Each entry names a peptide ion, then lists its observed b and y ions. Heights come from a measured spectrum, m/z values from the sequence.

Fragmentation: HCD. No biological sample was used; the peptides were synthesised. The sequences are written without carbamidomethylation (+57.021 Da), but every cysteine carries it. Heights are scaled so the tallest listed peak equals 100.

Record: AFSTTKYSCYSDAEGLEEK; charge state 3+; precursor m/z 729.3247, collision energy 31
> 147.113|33 = y1
> 219.113|94 = b2
> 276.155|36 = y2
> 306.145|21 = b3
> 405.198|23 = y3
> 518.282|7 = y4
> 575.304|88 = y5
> 704.346|59 = y6
> 775.383|75 = y7
> 839.867|8 = y14 2+
> 886.430|6 = b8
> 890.410|74 = y8
> 940.915|5 = y16 2+
> 977.442|100 = y9
> 984.431|32 = y17 2+
> 1046.461|20 = b9
> 1140.505|26 = y10
> 1387.568|17 = y12
> 1550.631|13 = y13

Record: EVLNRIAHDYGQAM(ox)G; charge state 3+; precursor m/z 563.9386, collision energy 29
> 223.075|24 = y2
> 229.118|7 = b2
> 294.112|5 = y3
> 467.267|4 = b8 2+
> 524.780|13 = b9 2+
> 606.312|10 = b10 2+
> 634.823|28 = b11 2+
> 698.852|100 = b12 2+
> 734.371|84 = b13 2+
> 796.468|8 = b7

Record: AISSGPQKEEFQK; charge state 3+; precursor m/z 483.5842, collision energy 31
> 147.113|13 = y1
> 185.128|14 = b2
> 275.171|3 = y2
> 422.240|3 = y3
> 517.269|9 = y8 2+
> 545.780|16 = y9 2+
> 551.282|2 = y4
> 589.296|11 = y10 2+
> 632.812|100 = y11 2+
> 680.325|5 = y5
> 689.354|4 = y12 2+
> 808.420|4 = y6

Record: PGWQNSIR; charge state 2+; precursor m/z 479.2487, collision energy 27
> 155.081|26 = b2
> 175.119|14 = y1
> 288.203|3 = y2
> 341.161|14 = b3
> 375.235|9 = y3
> 402.212|10 = y6 2+
> 469.219|10 = b4
> 489.278|33 = y4
> 583.262|2 = b5
> 617.337|44 = y5
> 670.294|1 = b6
> 783.378|2 = b7
> 803.416|46 = y6
> 860.437|100 = y7

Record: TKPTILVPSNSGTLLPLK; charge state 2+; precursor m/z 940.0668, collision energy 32
> 147.113|13 = y1
> 230.150|10 = b2
> 260.197|5 = y2
> 357.250|36 = y3
> 470.334|8 = y4
> 541.334|6 = b5
> 563.827|3 = y11 2+
> 583.418|2 = y5
> 598.338|2 = b12 2+
> 654.419|4 = b6
> 810.472|2 = b16 2+
> 942.562|2 = y9
> 1029.594|3 = y10
> 1126.647|100 = y11
> 1225.715|18 = y12
> 1338.799|16 = y13
> 1451.883|4 = y14
> 1649.984|4 = y16

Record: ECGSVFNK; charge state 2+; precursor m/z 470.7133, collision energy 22
> 147.113|28 = y1
> 261.156|30 = y2
> 290.081|14 = b2
> 406.192|10 = y7 2+
> 408.224|64 = y3
> 507.293|30 = y4
> 594.325|18 = y5
> 651.346|100 = y6
> 811.377|3 = y7